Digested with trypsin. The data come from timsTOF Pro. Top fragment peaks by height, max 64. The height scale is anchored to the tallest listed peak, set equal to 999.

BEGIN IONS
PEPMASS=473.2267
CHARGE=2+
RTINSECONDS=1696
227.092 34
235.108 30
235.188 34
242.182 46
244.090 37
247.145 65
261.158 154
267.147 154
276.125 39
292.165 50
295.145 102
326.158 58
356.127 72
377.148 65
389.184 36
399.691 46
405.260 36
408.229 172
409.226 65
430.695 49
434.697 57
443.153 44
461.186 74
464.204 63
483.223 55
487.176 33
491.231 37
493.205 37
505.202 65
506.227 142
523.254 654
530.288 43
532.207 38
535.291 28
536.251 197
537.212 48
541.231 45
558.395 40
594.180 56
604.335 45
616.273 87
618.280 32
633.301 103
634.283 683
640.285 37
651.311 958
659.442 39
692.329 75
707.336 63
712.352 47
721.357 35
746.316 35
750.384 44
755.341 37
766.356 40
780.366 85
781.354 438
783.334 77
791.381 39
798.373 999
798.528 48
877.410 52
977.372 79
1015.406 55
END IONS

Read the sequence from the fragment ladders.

Charge 2+ and m/z 473.2267 put the neutral mass of the precursor at 944.439 Da.

y ions, from the C-terminus, starting at water plus a proton (19.018):
y2 261.158: +242.140 = a mass that would fit E + L/I, or K + N
y3 408.229: +147.071 = F
y4 523.254: +115.025 = D
y5 651.311: +128.057 = Q
y6 798.373: +147.062 = F
Between the last y ion and the whole peptide (MH+): 147.07 = F

So far the sequence reads FFQDF[242.140], with masses in place of the unread parts.

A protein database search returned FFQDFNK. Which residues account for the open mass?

NK accounts for the 242.140 gap (calc. 242.138).
Its calculated mass is 944.439 Da, and the precursor gives 944.439.

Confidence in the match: 99%
Fragment annotation: [(798.373, "y6"), (651.311, "y5"), (634.283, "y5-NH3"), (523.254, "y4"), (781.354, "y6-NH3"), (408.229, "y3"), (261.158, "y2"), (267.147, "a2"), (506.227, "y4-NH3"), (633.301, "y5-H2O"), (295.145, "b2"), (780.366, "y6-H2O"), (505.202, "int QDFN"), (377.148, "int DFN"), (326.158, "y5(2+)"), (399.691, "y6(2+)")]